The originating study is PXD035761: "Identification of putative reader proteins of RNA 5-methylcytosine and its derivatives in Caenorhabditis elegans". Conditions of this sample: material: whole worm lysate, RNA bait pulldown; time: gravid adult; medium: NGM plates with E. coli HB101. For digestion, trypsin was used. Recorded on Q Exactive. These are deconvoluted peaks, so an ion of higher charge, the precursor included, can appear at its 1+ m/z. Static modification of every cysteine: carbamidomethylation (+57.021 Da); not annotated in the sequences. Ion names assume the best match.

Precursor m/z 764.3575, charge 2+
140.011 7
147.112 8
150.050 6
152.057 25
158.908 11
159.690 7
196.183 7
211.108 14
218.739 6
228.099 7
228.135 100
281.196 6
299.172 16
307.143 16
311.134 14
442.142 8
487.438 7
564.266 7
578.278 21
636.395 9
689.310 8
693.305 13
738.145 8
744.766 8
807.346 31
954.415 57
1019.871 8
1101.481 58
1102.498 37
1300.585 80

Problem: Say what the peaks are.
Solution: 228.135: b2, 1300.585: y11, 1101.481: y9, 954.415: y8, 807.346: y7, 578.278: y5, 299.172: b3, 211.108: b2-NH3, 693.305: y6, 147.112: y1

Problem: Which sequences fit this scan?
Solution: VQAQFFNDSTNEK
Posterior probability: 0.99